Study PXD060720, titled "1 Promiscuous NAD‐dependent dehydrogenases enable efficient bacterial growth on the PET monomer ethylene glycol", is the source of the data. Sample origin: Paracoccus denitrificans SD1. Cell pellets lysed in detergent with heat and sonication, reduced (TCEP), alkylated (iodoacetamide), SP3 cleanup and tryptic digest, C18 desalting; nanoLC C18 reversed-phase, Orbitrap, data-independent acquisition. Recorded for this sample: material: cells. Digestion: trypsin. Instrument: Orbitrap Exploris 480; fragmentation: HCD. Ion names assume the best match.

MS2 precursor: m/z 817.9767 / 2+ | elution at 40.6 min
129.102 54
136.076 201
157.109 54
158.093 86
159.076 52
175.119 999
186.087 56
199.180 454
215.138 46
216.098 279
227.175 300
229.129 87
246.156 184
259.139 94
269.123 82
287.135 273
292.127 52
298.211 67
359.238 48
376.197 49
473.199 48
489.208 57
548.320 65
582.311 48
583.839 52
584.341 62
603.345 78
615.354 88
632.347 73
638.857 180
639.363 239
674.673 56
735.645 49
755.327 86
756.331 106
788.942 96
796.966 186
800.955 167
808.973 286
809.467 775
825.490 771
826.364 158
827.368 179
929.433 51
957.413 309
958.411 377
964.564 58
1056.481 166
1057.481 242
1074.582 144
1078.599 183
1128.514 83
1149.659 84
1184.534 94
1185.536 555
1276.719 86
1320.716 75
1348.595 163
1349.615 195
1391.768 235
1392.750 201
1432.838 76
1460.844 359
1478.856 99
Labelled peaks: y1 (175.119); precursor-NH3^2+ (809.467); y8 (825.490); a2 (199.180); b15 (1460.844); b2 (227.175); precursor-H2O^2+ (808.973); b13^2+ isotope (639.363); y2 (246.156); y10-NH3 (1078.599); b13^2+ (638.857); y6 (615.354); y2-NH3 (229.129); b13 (1276.719); y1-NH3 (158.093); b12^2+ (603.345); a15 (1432.838); y13-NH3 (1320.716); y12-NH3^2+ (632.347); b3 (298.211); y10^2+ (548.320); y11^2+ isotope (584.341); y9-NH3 (964.564); internal-NA (186.087); y1-H2O (157.109); y11^2+ (583.839); y3 (359.238)
ID: LIAGNANRPLANAIAR
Confidence: 0.99
Modified residues: none
Molecular formula: C70H123N25O20
Error: +0.7 ppm
Bonds covered: 10 of 15
From protein: Ribose-phosphate pyrophosphokinase (prs, A1B8P5)
Location: 9-24
Protein's organism: Paracoccus denitrificans
Residues whose order the peaks leave open: G4-N5, N7-R8, P9-L10, A11-N12